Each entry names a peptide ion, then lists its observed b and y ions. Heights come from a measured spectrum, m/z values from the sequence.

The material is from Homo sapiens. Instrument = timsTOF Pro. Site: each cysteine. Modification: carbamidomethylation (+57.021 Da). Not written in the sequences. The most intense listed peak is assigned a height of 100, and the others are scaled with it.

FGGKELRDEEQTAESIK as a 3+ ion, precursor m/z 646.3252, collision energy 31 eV
476.27	100	y4
519.26	88	b5
648.36	49	y6
774.38	72	y13 2+
776.41	14	y7
795.87	62	b14 2+
838.43	61	y14 2+
839.39	70	b15 2+
895.45	50	y16 2+

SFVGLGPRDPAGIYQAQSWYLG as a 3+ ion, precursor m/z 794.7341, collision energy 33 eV
235.11	66	b2
334.18	62	b3
391.20	43	b4
504.28	47	b5
513.77	70	b10 2+
538.27	48	y4
561.30	47	b6
634.34	70	b13 2+
715.88	57	b14 2+
815.42	67	b16 2+
824.39	8	y7
879.45	61	b17 2+
922.97	37	b18 2+
929.48	100	b9
1097.54	53	b20 2+
1097.57	20	b11
1115.52	48	y9
1267.68	28	b13

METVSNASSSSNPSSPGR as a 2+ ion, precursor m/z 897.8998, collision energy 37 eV
329.19	65	y3
362.14	39	b3
416.23	75	y4
503.26	63	y5
548.24	54	b5
600.31	64	y6
714.35	83	y7
801.38	22	y8
888.42	100	y9
975.45	41	y10

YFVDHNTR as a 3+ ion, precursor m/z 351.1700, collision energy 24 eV
276.17	35	y2
311.14	43	b2
321.65	64	y5 2+
371.19	100	y6 2+
390.21	27	y3
444.72	58	y7 2+
527.27	87	y4
642.30	76	y5

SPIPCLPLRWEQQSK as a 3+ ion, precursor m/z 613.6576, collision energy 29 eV
298.18	54	b3
395.23	35	b4
490.26	43	y4
586.31	49	y9 2+
642.86	58	y10 2+
675.36	63	b11 2+
722.87	69	y11 2+
771.40	100	y12 2+
805.38	31	y6
827.94	77	y13 2+
961.48	25	y7
1074.57	23	y8
1171.62	45	y9
1444.74	15	y11

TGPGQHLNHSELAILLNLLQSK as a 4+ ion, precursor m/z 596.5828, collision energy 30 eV
234.14	34	y2
362.20	26	y3
408.25	46	y7 2+
441.21	42	b5
471.73	32	b9 2+
475.29	50	y4
579.77	38	b11 2+
588.37	37	y5
636.31	100	b12 2+
671.83	59	b13 2+
691.35	34	b7
702.41	71	y6
728.37	48	b14 2+
784.91	16	b15 2+
815.50	22	y7
928.58	17	y8

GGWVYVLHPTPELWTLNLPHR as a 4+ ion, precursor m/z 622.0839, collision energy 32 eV
301.13	67	b3
409.23	100	y3
636.36	59	y5
668.84	84	b12 2+
688.38	70	y11 2+
749.44	18	y6
850.49	25	y7

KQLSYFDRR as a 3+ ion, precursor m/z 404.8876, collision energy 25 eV
331.22	22	y2
378.69	48	y5 2+
422.21	54	y6 2+
446.25	20	y3
478.75	75	y7 2+
542.78	100	y8 2+
593.32	24	y4
843.41	24	y6

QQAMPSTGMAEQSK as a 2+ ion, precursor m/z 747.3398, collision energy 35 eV
234.14	49	y2
257.12	62	b2
328.16	100	b3
362.20	81	y3
459.20	79	b4
491.25	63	y4
556.25	34	b5
562.28	44	y5
693.32	14	y6
744.33	31	b7
750.35	21	y7
851.39	30	y8
938.42	36	y9
1035.48	75	y10
1166.52	34	y11
1237.56	20	y12

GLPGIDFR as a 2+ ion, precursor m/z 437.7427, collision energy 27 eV
268.17	55	b3
322.19	77	y2
437.21	39	y3
550.30	28	y4
607.32	100	y5
704.37	35	y6

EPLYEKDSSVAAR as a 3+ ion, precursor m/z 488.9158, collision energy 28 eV
246.16	20	y2
317.19	52	y3
416.26	54	y4
417.23	34	y8 2+
481.75	13	y9 2+
503.25	4	b4
503.29	32	y5
563.28	30	y10 2+
590.33	50	y6
610.30	10	b11 2+
619.82	22	y11 2+
668.35	15	y12 2+
705.35	100	y7
760.39	5	b6
833.45	42	y8
962.49	11	y9
1125.55	6	y10

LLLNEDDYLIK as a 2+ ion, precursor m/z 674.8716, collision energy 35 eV
227.18	34	b2
260.20	83	y2
340.26	31	b3
373.28	43	y3
454.30	39	b4
536.34	100	y4
583.34	26	b5
651.37	29	y5
766.40	54	y6
895.44	27	y7
976.46	23	b8
1009.48	46	y8
1089.55	29	b9
1122.57	66	y9

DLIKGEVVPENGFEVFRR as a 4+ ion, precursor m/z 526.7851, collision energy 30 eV
427.24	53	y6 2+
455.75	12	y7 2+
470.30	42	b4
512.77	75	y8 2+
527.32	56	b5
577.29	48	y9 2+
577.36	67	y4
625.82	100	y10 2+
626.33	52	b12 2+
656.36	32	b6
675.35	68	y11 2+
706.40	48	y5
755.43	64	b7
789.41	32	y13 2+
854.50	49	b8
1024.53	57	y8
1153.57	25	y9